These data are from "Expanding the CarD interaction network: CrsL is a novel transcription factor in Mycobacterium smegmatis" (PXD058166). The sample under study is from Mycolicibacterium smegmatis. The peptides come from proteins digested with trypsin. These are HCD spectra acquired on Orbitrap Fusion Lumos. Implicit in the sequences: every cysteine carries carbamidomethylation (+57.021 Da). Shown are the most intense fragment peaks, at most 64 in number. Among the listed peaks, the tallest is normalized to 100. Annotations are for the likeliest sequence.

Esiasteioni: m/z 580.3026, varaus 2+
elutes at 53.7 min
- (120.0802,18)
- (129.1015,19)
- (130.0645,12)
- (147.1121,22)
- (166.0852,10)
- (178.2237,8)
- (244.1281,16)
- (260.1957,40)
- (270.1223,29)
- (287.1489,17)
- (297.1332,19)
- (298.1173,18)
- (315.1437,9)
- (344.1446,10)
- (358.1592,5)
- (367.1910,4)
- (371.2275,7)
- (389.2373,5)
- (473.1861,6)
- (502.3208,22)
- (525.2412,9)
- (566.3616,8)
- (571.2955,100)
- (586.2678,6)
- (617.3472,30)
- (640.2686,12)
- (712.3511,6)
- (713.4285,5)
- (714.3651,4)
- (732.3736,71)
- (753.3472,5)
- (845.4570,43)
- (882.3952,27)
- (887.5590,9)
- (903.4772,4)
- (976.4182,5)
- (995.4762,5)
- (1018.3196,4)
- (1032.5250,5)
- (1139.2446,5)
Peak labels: 147.1121 is y1, 260.1957 is y2, 389.2373 is y3, 502.3208 is y4, 617.3472 is y5, 732.3736 is y6, 845.4570 is y7, 315.1437 is b2, 129.1015 is y1-H2O, 371.2275 is y3-H2O, 714.3651 is y6-H2O, 297.1332 is b2-H2O, 298.1173 is b2-NH3, 525.2412 is b4-H2O, 640.2686 is b5-H2O, 753.3472 is b6-H2O, 882.3952 is b7-H2O, 995.4762 is b8-H2O, 287.1489 is a2, 571.2955 is precursor-H2O(2+), 344.1446 is int. LDD, 358.1592 is int. DLE, 473.1861 is int. DDLE
Best match: QWLDDLELK
How sure: secure
Modifications: none
Theoretical neutral mass: 1158.5921 Da
Mass error: -1.2 ppm
Backbone bonds with an ion: 7 of 8
Protein: Hydrogenase-2, large subunit (hybC, A0QUM7)
Protein positions: 412-420